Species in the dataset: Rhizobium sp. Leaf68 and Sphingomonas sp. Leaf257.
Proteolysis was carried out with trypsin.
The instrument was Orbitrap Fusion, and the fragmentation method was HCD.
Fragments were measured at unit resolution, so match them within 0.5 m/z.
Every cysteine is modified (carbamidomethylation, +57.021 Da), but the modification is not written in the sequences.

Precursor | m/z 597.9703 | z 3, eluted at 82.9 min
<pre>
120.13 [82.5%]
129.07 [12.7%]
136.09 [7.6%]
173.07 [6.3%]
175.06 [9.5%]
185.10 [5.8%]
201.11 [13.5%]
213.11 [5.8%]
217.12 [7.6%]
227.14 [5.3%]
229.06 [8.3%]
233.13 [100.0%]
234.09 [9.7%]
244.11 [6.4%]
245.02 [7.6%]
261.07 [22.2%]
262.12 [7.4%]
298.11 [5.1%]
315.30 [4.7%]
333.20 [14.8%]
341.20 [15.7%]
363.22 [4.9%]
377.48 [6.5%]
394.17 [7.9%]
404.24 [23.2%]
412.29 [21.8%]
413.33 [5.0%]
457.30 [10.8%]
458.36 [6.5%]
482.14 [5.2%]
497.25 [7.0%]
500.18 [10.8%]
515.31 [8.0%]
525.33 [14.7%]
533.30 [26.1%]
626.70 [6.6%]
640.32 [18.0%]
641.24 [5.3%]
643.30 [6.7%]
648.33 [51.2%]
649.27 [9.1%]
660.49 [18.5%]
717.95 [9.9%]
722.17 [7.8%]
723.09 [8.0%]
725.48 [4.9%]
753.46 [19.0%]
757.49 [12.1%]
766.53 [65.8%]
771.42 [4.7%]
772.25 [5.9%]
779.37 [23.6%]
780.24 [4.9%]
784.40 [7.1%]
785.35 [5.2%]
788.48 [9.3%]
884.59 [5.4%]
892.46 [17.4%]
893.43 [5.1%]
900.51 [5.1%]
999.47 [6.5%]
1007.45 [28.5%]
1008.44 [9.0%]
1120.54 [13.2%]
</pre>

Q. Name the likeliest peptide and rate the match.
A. FLPDKAIDLMDEAASR
Confidence: 99%

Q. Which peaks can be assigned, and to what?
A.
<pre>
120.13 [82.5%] imm(F)
129.07 [12.7%] n/a
136.09 [7.6%] n/a
173.07 [6.3%] n/a
175.06 [9.5%] y1
185.10 [5.8%] n/a
201.11 [13.5%] n/a
213.11 [5.8%] n/a
217.12 [7.6%] n/a
227.14 [5.3%] n/a
229.06 [8.3%] n/a
233.13 [100.0%] a2
234.09 [9.7%] n/a
244.11 [6.4%] n/a
245.02 [7.6%] n/a
261.07 [22.2%] b2
262.12 [7.4%] n/a
298.11 [5.1%] n/a
315.30 [4.7%] n/a
333.20 [14.8%] y3
341.20 [15.7%] b3-17
363.22 [4.9%] n/a
377.48 [6.5%] n/a
394.17 [7.9%] n/a
404.24 [23.2%] y4
412.29 [21.8%] n/a
413.33 [5.0%] n/a
457.30 [10.8%] n/a
458.36 [6.5%] n/a
482.14 [5.2%] n/a
497.25 [7.0%] n/a
500.18 [10.8%] n/a
515.31 [8.0%] y5-18
525.33 [14.7%] n/a
533.30 [26.1%] y5
626.70 [6.6%] n/a
640.32 [18.0%] n/a
641.24 [5.3%] n/a
643.30 [6.7%] n/a
648.33 [51.2%] y6
649.27 [9.1%] y6 M+1
660.49 [18.5%] y12(2+)
717.95 [9.9%] y13(2+)
722.17 [7.8%] n/a
723.09 [8.0%] n/a
725.48 [4.9%] n/a
753.46 [19.0%] n/a
757.49 [12.1%] n/a
766.53 [65.8%] y14(2+)
771.42 [4.7%] n/a
772.25 [5.9%] n/a
779.37 [23.6%] y7
780.24 [4.9%] y7 M+1
784.40 [7.1%] n/a
785.35 [5.2%] n/a
788.48 [9.3%] n/a
884.59 [5.4%] n/a
892.46 [17.4%] y8
893.43 [5.1%] y8 M+1
900.51 [5.1%] b8
999.47 [6.5%] n/a
1007.45 [28.5%] y9
1008.44 [9.0%] y9 M+1
1120.54 [13.2%] y10
</pre>

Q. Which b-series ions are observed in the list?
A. b2 and b8.

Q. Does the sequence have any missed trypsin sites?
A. 1 missed: after K5.

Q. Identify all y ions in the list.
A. y1, y3, y4, y5, y6, y7, y8, y9, y10, y12, y13 and y14.

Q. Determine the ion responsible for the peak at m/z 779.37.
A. The signal at m/z 779.37 corresponds to y7, namely the last 7 residues (MDEAASR), charge 1+.